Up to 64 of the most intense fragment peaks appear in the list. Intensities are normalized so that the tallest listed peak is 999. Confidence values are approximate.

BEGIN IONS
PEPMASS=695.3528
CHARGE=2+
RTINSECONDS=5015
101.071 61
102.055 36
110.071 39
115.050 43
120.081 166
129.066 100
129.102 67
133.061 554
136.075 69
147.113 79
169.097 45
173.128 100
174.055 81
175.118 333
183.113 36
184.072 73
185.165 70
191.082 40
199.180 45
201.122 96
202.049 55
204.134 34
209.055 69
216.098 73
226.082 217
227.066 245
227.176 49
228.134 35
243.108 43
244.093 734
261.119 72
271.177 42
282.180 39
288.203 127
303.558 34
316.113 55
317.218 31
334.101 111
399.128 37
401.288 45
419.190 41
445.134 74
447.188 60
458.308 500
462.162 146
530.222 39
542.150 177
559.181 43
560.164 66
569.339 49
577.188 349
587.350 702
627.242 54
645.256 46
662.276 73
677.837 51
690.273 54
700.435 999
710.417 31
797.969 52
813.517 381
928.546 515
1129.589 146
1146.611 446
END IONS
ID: DQW(+31.99)DIIEGLIR
Confidence: 90%
Molecular formula: C61H96N16O21; Calculated mass: 1388.6936 Da; Precursor error: -1.8 ppm; Explained intensity: 72%; Bonds covered: 9 of 10; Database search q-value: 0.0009; Species: Bos taurus; Measured neutral mass: 1388.691 Da; Stretches of unproven order: D1-Q2
Interpreted peaks: 700.435 y6, 244.093 b2, 587.350 y5, 928.546 y8, 458.308 y4, 1146.611 y9, 813.517 y7, 577.188 b4, 175.118 y1, 227.066 b2-NH3, 226.082 b2-H2O, 1129.589 y9-NH3, 462.162 b3, 288.203 y2, 334.101 internal-W(+31.99)D, 445.134 b3-NH3, 662.276 a5, 216.098 a2, 560.164 b4-NH3, 101.071 imm. Q, 447.188 internal-W(+31.99)DI, 690.273 b5, 227.176 internal-II, 569.339 y5-H2O, 199.180 internal-II-CO, 401.288 y3, 559.181 b4-H2O, 271.177 y2-NH3, 102.055 imm. E

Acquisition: Sample from Bos taurus. Recorded for this sample: strain: German Holstein; material: kidney cortex and medulla; medium: total mixed ration, 15% crude protein. Proteins were cut into peptides with trypsin. The peptides were measured on Q Exactive HF.